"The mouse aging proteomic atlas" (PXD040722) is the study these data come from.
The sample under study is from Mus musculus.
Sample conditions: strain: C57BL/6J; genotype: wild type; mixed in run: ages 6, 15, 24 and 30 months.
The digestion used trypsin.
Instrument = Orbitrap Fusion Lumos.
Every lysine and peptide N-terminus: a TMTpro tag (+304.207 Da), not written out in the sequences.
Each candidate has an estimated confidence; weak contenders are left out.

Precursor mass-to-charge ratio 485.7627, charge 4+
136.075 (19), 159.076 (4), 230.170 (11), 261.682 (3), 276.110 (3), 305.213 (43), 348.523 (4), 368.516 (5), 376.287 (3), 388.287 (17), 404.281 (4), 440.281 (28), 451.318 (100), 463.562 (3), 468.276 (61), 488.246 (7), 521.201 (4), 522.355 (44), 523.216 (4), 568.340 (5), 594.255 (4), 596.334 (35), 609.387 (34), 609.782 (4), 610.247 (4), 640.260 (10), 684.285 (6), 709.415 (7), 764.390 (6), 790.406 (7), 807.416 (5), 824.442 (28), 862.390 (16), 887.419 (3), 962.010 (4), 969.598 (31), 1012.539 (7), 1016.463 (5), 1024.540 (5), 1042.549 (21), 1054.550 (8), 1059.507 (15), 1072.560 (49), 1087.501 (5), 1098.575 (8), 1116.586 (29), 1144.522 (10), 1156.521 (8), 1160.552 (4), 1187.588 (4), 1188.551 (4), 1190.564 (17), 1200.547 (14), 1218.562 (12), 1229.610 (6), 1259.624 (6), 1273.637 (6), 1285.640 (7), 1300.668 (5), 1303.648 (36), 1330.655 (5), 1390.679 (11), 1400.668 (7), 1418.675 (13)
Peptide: YQLDPTASISAK and a calcium ion in place of two protons (+37.947 Da), position not fixed by the fragments
Match probability: 0.90
Neutral mass: 1939.022 Da
Ions assigned: 451.318 y1, 522.355 y2, 261.682 y2 2+, 609.387 y3, 468.276 b1, 596.334 b2, 709.415 b3, 862.390 b4, 1218.562 b8, 1418.675 b10, 1200.547 b8-H2O, 1400.668 b10-H2O, 440.281 a1, 568.340 a2, 1190.564 a8, 1390.679 a10, 159.076 int(AS), 136.075 Y immonium, 305.213 whole tag